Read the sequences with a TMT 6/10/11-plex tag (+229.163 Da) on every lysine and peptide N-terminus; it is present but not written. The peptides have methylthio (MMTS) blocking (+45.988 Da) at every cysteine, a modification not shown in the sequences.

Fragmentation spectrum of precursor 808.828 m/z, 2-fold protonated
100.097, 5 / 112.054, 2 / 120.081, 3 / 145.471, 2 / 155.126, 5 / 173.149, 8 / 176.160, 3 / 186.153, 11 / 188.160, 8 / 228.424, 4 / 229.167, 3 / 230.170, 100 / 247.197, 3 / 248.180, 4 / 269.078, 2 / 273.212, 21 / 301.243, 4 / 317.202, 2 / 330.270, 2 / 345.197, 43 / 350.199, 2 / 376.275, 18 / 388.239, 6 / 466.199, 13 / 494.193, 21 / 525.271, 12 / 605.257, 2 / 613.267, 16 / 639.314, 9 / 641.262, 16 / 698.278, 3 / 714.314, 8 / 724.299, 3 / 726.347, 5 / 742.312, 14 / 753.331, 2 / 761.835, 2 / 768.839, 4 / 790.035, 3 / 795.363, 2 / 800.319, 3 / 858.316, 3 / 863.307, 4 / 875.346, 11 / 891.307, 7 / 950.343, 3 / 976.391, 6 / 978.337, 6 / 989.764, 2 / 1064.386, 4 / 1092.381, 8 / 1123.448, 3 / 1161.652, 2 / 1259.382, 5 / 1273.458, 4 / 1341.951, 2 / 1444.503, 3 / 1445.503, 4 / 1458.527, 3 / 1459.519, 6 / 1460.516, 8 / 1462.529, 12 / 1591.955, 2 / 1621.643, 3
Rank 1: DCFTCSNCK [confident, 99%]
Calculated monoisotopic mass: 1615.6401 Da; Matched intensity: 66%; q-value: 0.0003; Protein: Four and a half LIM domains protein 1 (FHL1, A0A5F9D270); Residues: 150-158; Precursor neutral mass: 1615.641 Da; Residues whose order the peaks leave open: none
Fragment assignments:
120.081 → Imm-F
230.170 → whole tag
317.202 → a(1)
345.197 → b(1)
376.275 → y(1)
466.199 → a(2)
494.193 → b(2)
525.271 → y(2)
613.267 → a(3)
639.314 → y(3)
641.262 → b(3)
714.314 → a(4)
724.299 → b(4)-H2O
726.347 → y(4)
742.312 → b(4)
800.319 → prec-NH3++
858.316 → y(5)-NH3
863.307 → a(5)
875.346 → y(5)
891.307 → b(5)
950.343 → a(6)
976.391 → y(6)
978.337 → b(6)
1064.386 → a(7)
1092.381 → b(7)

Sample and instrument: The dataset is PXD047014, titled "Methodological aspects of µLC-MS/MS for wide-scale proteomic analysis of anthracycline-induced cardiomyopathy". The sample material stems from Oryctolagus cuniculus. Sample conditions: strain: New Zealand White; material: left ventricular myocardium; tmt channels: daunorubicin-treated and saline control, 3 animals each. Proteins were proteolysed with trypsin. Fragment spectra were generated by HCD and measured on Q Exactive.